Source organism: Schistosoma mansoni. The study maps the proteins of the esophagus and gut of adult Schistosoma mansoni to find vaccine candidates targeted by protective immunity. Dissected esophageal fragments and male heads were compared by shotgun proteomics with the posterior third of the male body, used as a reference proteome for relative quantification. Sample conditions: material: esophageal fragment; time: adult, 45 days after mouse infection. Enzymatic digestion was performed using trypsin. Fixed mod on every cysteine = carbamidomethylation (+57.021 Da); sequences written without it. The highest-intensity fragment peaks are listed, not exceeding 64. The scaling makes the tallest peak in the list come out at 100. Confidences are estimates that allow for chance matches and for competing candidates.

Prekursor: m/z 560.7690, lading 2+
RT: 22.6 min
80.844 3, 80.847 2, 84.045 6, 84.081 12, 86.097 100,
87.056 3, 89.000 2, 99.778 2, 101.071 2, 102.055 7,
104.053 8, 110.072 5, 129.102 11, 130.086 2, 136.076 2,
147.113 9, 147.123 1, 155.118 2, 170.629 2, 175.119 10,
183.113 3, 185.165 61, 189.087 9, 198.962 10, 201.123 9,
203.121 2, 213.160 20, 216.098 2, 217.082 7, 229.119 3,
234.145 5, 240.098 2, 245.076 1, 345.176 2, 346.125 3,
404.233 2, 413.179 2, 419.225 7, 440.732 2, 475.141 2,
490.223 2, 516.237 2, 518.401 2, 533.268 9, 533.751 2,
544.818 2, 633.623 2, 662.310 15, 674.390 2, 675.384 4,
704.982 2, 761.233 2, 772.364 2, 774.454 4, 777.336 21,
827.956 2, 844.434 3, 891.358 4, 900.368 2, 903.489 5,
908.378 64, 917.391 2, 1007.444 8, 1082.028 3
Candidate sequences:
- IVMDENGQSK - near certain
Modifications: none; Molecular formula: C45H77N13O18S; Calculated monoisotopic mass: 1119.5230 Da; Error: +0.4 ppm; Share of listed intensity explained: 76%; Bond coverage: 8 of 9; Species: Schistosoma mansoni; Observed mass: 1119.523 Da; Order not fixed by the main ion series: G7-Q8
Annotated peaks: 147.113 (y1) | 234.145 (y2) | 419.225 (y4) | 533.268 (y5) | 662.310 (y6) | 777.336 (y7) | 908.378 (y8) | 1007.444 (y9) | 213.160 (b2) | 129.102 (y1-H2O) | 130.086 (y1-NH3) | 345.176 (y3-NH3) | 516.237 (y5-NH3) | 891.358 (y8-NH3) | 185.165 (a2) | 216.098 (QS internal) | 217.082 (DE-CO internal) | 245.076 (DE internal) | 84.045 (imm. E-H2O) | 84.081 (imm. K-NH3) | 86.097 (imm. L/I) | 87.056 (imm. N) | 101.071 (imm. Q) | 102.055 (imm. E) | 104.053 (imm. M)